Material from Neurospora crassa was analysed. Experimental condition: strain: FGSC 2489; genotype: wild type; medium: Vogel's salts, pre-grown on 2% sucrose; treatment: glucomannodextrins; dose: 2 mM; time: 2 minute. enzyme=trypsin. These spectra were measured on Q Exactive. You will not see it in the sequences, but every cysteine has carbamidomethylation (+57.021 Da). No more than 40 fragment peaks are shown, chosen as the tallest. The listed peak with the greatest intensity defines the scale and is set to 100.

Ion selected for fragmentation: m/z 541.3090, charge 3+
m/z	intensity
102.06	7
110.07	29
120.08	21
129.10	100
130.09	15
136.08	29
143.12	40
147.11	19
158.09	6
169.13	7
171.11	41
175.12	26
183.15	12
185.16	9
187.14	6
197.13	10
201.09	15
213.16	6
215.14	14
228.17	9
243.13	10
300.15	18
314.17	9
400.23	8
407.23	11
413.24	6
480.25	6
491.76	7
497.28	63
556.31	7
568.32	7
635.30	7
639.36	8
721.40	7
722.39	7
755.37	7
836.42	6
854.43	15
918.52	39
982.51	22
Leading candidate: VAEIVKPVM[+15.9949]AAPGPAR
Conf.: very strong, 99%
Modifications: oxidation on M9
Chemical formula: C72H124N20O20S
Calculated monoisotopic mass: 1620.9021 Da
Explained intensity: 45%
Precursor neutral mass: 1620.905 Da
Order taken from the database: V1-A2, V5-K6, P7-M9, G13-A15
Fragment matches:
102.06	7	imm. E
110.07	29	?
120.08	21	?
129.10	100	?
130.09	15	?
136.08	29	?
143.12	40	a2
147.11	19	?
158.09	6	y1-17
169.13	7	?
171.11	41	b2
175.12	26	y1
183.15	12	?
185.16	9	?
187.14	6	?
197.13	10	?
201.09	15	?
213.16	6	?
215.14	14	?
228.17	9	?
243.13	10	?
300.15	18	b3
314.17	9	int. AEI
400.23	8	y4
407.23	11	?
413.24	6	b4
480.25	6	y5-17
491.76	7	y10^2
497.28	63	y5
556.31	7	?
568.32	7	y6
635.30	7	?
639.36	8	y7
721.40	7	?
722.39	7	?
755.37	7	?
836.42	6	?
854.43	15	?
918.52	39	y10-64
982.51	22	y10